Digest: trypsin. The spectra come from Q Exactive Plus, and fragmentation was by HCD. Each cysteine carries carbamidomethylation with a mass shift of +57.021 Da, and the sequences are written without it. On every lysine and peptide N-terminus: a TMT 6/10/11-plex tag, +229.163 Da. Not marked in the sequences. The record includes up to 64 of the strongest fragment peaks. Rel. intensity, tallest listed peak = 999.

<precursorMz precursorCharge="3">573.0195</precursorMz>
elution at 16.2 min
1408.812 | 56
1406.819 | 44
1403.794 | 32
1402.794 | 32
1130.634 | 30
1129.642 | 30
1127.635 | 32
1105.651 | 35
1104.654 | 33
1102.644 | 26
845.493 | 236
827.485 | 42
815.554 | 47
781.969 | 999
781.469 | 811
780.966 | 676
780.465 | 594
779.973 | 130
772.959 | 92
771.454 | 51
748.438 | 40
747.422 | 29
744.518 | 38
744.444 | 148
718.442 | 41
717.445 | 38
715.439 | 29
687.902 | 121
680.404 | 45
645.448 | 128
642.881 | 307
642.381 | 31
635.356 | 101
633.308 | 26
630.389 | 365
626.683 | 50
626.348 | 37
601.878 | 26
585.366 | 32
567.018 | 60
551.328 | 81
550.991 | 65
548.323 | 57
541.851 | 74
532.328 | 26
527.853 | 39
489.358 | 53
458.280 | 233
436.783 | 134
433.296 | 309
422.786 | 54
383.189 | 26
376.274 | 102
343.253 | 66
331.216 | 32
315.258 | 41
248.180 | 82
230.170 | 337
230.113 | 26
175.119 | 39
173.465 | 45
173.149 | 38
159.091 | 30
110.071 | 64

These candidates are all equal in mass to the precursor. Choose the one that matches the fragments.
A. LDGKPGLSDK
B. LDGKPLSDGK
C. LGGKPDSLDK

Answer: B
How many b and y ions match? 9 for A, 15 for B and 3 for C.

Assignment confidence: 0.99
Fragment matches: 630.389 (y8++), 230.170 (cleaved tag), 433.296 (y2), 642.881 (b8++), 845.493 (y6), 458.280 (b2), 436.783 (b4++), 687.902 (y9++), 376.274 (y1), 635.356 (y4), 541.851 (b6++), 343.253 (b1), 567.018 (precursor-H2O+++), 548.323 (y3), 827.485 (y6-H2O), 315.258 (a1), 748.438 (y5), 585.366 (b7++), 601.878 (y7++)